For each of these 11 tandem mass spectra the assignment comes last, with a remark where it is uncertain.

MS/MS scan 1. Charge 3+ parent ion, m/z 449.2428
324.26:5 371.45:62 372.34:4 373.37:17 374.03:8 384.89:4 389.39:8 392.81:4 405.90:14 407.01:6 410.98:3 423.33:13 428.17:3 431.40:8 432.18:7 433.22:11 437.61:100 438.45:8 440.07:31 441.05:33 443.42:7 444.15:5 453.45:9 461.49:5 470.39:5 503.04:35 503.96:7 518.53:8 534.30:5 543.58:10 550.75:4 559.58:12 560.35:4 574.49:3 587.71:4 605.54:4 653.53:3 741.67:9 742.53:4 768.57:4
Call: EVIVHYSETLR
Estimated confidence: 99%
Peak labels: 371.45: b6++, 373.37: y9+++, 384.89: y6++, 389.39: y3, 405.90: b7-H2O++, 423.33: b4-H2O, 453.45: y7++, 503.04: y8++, 518.53: y4, 559.58: y9++, 605.54: y5, 741.67: b6, 742.53: b6 iso1, 768.57: y6

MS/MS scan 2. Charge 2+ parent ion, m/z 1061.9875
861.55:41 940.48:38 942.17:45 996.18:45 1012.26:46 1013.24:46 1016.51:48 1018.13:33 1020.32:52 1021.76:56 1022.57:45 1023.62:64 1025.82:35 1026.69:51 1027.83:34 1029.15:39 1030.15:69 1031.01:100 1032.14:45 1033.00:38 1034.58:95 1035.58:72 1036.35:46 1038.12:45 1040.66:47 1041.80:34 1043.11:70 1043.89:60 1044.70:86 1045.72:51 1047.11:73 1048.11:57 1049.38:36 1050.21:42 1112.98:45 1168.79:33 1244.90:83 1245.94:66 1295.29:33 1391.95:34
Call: LEDTSWM(+15.99)PLGTSVTNQDGR
Estimated confidence: 60%
Peak labels: 1034.58: y10, 1035.58: y10 iso1

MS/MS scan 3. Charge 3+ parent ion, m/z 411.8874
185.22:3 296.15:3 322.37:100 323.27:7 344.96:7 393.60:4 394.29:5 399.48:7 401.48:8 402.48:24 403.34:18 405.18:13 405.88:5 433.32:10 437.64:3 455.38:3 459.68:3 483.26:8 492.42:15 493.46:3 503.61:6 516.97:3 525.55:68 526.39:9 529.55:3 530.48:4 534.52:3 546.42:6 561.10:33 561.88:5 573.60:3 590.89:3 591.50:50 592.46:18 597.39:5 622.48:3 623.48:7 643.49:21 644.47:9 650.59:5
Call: KFSEVPLEER
Estimated confidence: 95%
Peak labels: 322.37: y5++, 344.96: b6++, 401.48: b7++, 433.32: y3, 492.42: b4, 493.46: b4 iso1, 530.48: b9++, 546.42: y4, 591.50: b5, 592.46: b5 iso1, 643.49: y5, 644.47: y5 iso1

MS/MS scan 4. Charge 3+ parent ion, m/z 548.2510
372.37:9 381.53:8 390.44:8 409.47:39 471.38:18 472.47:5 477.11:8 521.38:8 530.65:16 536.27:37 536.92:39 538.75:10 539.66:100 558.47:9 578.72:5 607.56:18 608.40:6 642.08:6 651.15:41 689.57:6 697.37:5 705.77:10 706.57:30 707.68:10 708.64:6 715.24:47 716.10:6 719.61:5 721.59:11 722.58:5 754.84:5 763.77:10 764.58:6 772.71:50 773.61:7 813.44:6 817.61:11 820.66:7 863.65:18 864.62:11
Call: VDQSGWFHSEWHK
Estimated confidence: 95%
Peak labels: 607.56: y9++, 651.15: y10++, 715.24: y11++, 772.71: y12++

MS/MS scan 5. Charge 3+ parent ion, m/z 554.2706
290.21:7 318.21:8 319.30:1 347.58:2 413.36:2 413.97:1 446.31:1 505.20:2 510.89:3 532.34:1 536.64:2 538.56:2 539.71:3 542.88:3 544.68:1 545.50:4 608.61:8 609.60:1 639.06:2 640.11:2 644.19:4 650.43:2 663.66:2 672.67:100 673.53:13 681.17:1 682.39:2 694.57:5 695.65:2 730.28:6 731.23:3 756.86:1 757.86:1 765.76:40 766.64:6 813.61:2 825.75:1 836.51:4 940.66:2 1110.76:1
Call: MWGAFQDMPHLLSK
Estimated confidence: 99%
Peak labels: 290.21: a2, 318.21: b2, 510.89: y13+++, 608.61: y10++, 644.19: y11++, 672.67: y12++, 694.57: y6, 695.65: y6 iso1, 765.76: y13++, 836.51: b7, 940.66: y8

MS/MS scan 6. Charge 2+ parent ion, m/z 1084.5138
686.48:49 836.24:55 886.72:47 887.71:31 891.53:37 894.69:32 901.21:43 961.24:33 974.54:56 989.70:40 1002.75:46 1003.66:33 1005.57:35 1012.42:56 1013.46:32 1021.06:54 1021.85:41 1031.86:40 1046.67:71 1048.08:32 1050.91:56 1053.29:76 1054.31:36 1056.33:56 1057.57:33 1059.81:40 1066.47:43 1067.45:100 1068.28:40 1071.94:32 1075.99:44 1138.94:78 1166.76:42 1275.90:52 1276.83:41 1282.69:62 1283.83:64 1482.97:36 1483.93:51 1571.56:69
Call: AAGAVEVGTHHHDAESFTFGK
Estimated confidence: 90%
Peak labels: 686.48: y6, 886.72: y8, 887.71: y8 iso1, 1075.99: precursor-H2O++, 1138.94: y10, 1275.90: y11, 1276.83: y11 iso1, 1282.69: b13, 1482.97: b15

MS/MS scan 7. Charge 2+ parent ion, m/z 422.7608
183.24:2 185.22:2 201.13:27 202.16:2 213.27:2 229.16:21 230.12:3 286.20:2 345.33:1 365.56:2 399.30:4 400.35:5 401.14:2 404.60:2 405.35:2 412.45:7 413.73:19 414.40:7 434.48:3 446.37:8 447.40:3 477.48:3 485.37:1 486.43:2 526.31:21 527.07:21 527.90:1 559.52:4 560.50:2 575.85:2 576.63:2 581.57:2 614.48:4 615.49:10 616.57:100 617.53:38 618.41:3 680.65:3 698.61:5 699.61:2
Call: DLGLTVVK
Estimated confidence: 99%
Peak labels: 201.13: a2, 229.16: b2, 345.33: y3, 399.30: b4, 413.73: precursor-H2O++, 446.37: y4, 447.40: y4 iso1, 559.52: y5, 560.50: y5 iso1, 616.57: y6, 617.53: y6 iso1, 698.61: b7, 699.61: b7 iso1

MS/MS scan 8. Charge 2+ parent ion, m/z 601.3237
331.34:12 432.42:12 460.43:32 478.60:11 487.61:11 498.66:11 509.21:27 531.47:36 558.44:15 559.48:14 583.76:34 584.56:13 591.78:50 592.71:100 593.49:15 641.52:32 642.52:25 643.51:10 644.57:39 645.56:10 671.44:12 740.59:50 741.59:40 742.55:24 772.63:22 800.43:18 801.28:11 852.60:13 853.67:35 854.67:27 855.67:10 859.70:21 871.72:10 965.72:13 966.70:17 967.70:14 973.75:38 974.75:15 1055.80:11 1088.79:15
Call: IDNSQLAEIAK
Estimated confidence: 99%
Peak labels: 331.34: y3, 460.43: y4, 478.60: y9-H2O++, 487.61: y9++, 531.47: y5, 558.44: b5, 592.71: precursor-H2O++, 644.57: y6, 645.56: y6 iso1, 671.44: b6, 742.55: b7, 772.63: y7, 859.70: y8, 871.72: b8, 966.70: b9-H2O, 973.75: y9, 974.75: y9 iso1, 1055.80: b10, 1088.79: y10

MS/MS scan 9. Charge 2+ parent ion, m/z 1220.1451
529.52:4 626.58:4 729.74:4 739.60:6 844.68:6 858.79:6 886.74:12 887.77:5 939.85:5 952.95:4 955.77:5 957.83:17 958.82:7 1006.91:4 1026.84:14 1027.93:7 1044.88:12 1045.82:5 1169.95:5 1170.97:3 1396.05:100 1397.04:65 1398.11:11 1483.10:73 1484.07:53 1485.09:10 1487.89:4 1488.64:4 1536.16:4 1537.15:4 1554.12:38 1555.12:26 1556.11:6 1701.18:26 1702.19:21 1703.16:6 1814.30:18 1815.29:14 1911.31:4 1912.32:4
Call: VLGADAVLFASPEYNYSITAPLK
Estimated confidence: 90%
Peak labels: 529.52: y5, 626.58: b7, 729.74: y7, 739.60: b8, 858.79: a9, 886.74: b9, 887.77: b9 iso1, 939.85: b10-H2O, 957.83: b10, 958.82: b10 iso1, 1006.91: y9, 1026.84: b11-H2O, 1027.93: b11-H2O iso1, 1044.88: b11, 1045.82: b11 iso1, 1169.95: y10, 1396.05: y12, 1397.04: y12 iso1, 1483.10: y13, 1484.07: y13 iso1, 1536.16: y14-H2O, 1554.12: y14, 1555.12: y14 iso1, 1701.18: y15, 1702.19: y15 iso1, 1814.30: y16, 1815.29: y16 iso1, 1911.31: b18, 1912.32: b18 iso1

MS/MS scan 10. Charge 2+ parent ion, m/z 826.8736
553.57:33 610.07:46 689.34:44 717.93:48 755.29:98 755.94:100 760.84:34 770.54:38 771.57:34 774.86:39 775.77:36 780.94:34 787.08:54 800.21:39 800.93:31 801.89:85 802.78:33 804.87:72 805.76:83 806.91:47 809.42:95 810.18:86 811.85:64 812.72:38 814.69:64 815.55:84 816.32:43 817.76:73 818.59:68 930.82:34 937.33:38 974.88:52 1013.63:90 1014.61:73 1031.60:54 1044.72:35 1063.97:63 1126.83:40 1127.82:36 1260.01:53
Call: FESYLGWHEQGDGK
Estimated confidence: 60%
Peak labels: 770.54: y7, 817.76: precursor-H2O++, 1013.63: y9, 1014.61: y9 iso1

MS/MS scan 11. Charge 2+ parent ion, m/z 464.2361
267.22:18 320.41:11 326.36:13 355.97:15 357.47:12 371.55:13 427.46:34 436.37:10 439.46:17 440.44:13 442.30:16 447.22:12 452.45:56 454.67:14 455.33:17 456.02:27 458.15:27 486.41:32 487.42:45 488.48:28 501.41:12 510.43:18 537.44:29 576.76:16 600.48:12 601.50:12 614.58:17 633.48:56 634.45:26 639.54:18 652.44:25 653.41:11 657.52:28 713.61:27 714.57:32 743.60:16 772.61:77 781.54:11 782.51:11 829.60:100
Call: FFM(+15.99)PEIK
Estimated confidence: 90%
Peak labels: 267.22: a2, 442.30: b3, 455.33: precursor-H2O++, 486.41: y4, 633.48: y5, 634.45: y5 iso1, 781.54: b6

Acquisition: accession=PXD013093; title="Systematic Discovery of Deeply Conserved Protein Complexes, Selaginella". The sample is from Selaginella moellendorffii. For digestion, trypsin was used. For these measurements the instrument was Orbitrap Fusion Lumos. Fragment tolerance: 0.5 m/z.